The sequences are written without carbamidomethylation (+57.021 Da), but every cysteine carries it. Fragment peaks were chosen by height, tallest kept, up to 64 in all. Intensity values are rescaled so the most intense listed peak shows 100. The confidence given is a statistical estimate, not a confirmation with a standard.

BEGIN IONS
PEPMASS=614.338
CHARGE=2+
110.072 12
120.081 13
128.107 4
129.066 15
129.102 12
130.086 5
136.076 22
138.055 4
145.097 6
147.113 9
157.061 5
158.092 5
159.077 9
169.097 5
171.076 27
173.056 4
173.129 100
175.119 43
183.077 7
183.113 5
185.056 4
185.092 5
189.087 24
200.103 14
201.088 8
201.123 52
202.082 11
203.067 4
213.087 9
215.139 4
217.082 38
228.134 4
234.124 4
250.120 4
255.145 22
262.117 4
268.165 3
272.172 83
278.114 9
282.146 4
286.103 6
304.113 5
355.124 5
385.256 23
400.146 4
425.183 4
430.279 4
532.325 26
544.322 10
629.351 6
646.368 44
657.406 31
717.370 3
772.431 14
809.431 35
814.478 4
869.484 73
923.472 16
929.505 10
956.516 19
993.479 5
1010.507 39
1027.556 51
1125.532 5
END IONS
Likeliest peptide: SIASPDLNAAIR - 99%
PTMs: none
Calculated mass: 1226.6619 Da
Share of listed intensity explained: 41%
Backbone bonds with an ion: 8 of 11
Residues whose order the peaks leave open: S1-I2, A9-I11
Peaks accounted for:
158.092: y1-NH3
159.077: int(AS)
173.129: a2
175.119: y1
183.113: b2-H2O
185.092: int(SP)
201.123: b2
213.087: int(PD)
228.134: int(LN)
430.279: y4
544.322: y5
657.406: y6
772.431: y7
869.484: y8
956.516: y9
1027.556: y10

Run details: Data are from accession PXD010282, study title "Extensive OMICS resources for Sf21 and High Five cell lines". The study covers Spodoptera frugiperda and Trichoplusia ni. Proteolytic enzyme: trypsin. Multiply charged fragments may be listed at their singly charged m/z, since the data were charge-deconvoluted.